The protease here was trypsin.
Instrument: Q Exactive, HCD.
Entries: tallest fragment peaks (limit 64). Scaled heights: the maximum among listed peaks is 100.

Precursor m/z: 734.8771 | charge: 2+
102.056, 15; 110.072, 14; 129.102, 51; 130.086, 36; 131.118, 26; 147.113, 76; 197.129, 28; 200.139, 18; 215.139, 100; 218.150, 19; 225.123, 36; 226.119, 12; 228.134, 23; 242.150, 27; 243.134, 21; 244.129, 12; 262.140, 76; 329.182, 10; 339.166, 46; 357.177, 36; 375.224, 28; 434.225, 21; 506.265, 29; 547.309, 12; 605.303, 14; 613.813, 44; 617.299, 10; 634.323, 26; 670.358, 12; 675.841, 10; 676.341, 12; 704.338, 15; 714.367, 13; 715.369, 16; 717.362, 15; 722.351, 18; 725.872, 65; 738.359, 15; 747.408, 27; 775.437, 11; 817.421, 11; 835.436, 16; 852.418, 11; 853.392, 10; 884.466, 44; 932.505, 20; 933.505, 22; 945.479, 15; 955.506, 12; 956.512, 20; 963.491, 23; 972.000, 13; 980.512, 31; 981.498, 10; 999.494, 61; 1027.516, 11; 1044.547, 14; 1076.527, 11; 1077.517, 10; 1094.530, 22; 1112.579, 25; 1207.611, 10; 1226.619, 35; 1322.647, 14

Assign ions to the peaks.
y1+ +K: 147.11
y2+ +D: 262.14
y3+ +L: 375.22
y4+ +M: 506.27
y5+ +Q: 634.32
y6+ +L: 747.41
y7+ +H: 884.47
y8+ +D: 999.49
y9+ +L: 1112.58
y10+ +N: 1226.62
y10++: 613.81
y11++ +I: 670.36
b2+ +EI: 243.13
b3+ +N: 357.18
b6+ +LDH: 722.35
b7+ +L: 835.44
b8+ +Q: 963.49
b9+ +M: 1094.53
b10+ +L: 1207.61
b11+ +D: 1322.65
y1-H2O+: 129.10
y1-NH3+: 130.09
y2-H2O+: 244.13
y5-NH3+: 617.30
y7-NH3++: 434.23
y10-NH3++: 605.30
b2-H2O+: 225.12
b3-H2O+: 339.17
b6-H2O+: 704.34
b7-H2O+: 817.42
b8-H2O+: 945.48
b9-H2O+: 1076.53
a1+: 102.06
a2+: 215.14
a3+: 329.18
precursor-H2O++: 725.87
internal IN-CO: 200.14
internal IN: 228.13
internal LQ: 242.15
immonium H: 110.07

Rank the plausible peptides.
EINLDHLQMLDK
Estimated confidence: firm

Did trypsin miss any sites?
Count: 0.

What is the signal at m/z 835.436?
m/z: 835.436 | Ion: b7+ | Description: the first 7 residues (EINLDHL), charge 1+